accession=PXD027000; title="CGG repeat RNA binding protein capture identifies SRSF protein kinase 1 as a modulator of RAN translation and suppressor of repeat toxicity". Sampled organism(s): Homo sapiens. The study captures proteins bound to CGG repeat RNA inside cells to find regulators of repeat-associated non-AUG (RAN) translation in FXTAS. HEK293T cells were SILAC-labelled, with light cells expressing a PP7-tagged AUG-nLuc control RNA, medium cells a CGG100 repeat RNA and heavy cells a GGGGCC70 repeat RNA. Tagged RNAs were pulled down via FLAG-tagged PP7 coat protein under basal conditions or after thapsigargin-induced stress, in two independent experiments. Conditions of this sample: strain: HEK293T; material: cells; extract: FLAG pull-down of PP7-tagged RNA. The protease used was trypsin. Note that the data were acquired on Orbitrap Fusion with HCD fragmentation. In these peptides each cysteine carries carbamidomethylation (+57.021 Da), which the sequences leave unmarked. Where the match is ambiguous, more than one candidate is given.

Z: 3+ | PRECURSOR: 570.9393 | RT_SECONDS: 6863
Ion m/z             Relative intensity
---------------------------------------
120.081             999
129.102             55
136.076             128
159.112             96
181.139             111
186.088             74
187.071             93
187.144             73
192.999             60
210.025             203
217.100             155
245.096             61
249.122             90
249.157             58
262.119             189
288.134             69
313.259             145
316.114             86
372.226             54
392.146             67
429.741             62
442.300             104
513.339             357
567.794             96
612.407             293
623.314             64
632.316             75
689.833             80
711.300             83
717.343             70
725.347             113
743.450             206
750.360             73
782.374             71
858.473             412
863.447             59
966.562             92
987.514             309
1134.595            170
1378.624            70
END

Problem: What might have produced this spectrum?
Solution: FNADEFEDMVAEK[Label:2H(4)]R[Label:13C(6)]
Confidence in the match: very strong
Alternative assignments: none

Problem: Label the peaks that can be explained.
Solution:
Imm-F	120.081
y1	181.139
internal-NA	186.088
internal-AD	187.071
b2-NH3	245.096
b2	262.119
y2	313.259
internal-ADE	316.114
y6++	372.226
internal-DEF	392.146
y7++	429.741
y3	442.300
y4	513.339
y9++	567.794
y5	612.407
y10-H2O++	623.314
y10++	632.316
y11++	689.833
y12++	725.347
y6	743.450
y13++	782.374
y7	858.473
y8	987.514
y9	1134.595

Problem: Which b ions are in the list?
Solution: b2.